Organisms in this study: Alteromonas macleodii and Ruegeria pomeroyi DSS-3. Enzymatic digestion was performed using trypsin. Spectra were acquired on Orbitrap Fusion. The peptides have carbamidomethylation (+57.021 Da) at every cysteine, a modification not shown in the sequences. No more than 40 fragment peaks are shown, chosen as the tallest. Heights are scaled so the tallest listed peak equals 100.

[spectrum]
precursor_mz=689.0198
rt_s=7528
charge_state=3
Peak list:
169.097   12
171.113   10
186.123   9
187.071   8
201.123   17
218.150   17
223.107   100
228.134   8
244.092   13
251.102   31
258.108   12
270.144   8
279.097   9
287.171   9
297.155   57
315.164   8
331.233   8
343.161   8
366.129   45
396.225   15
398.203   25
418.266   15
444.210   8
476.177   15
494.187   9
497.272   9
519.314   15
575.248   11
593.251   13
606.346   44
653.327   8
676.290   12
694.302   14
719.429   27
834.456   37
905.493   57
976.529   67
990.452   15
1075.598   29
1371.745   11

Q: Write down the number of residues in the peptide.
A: The peptide is 21 residues long.

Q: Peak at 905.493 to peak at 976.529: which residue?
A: That is a gap of 71.036, so it matches alanine (A) (residue mass 71.037).

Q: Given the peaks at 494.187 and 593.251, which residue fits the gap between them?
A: Observed 99.064, residue mass 99.068, matched to valine (V).

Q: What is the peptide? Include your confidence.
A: SYDAGVTPAQVAADISTSLAK - confident, 99%

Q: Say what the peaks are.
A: y_2 at 218.150 | y_3 at 331.233 | y_4 at 418.266 | y_5 at 519.314 | y_6 at 606.346 | y_7 at 719.429 | y_8 at 834.456 | y_9 at 905.493 | y_10 at 976.529 | y_11 at 1075.598 | y_14 at 1371.745 | b_2 at 251.102 | b_3 at 366.129 | b_5 at 494.187 | b_6 at 593.251 | b_7 at 694.302 | b_10 at 990.452 | y_2-17 at 201.123 | b_5-18 at 476.177 | b_6-18 at 575.248 | b_7-18 at 676.290 | a_2 at 223.107 | internal PA at 169.097 | internal VA at 171.113 | internal DA at 187.071 | internal QV at 228.134 | internal DAG at 244.092 | internal AAD at 258.108 | internal TPA at 270.144 | internal YD at 279.097 | internal PAQ at 297.155 | internal DAGV at 343.161 | internal PAQV at 396.225 | internal TPAQ at 398.203

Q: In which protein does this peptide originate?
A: Threonine--tRNA ligase (thrS, Q5LTX8, Ruegeria pomeroyi), residues 15 to 35.

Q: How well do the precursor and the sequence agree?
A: Against the calculated m/z of 689.0198, the error is 0.0 ppm.

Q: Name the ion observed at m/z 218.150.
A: The annotation at m/z 218.150 is y_2, which stands for the last 2 residues (AK), charge 1+.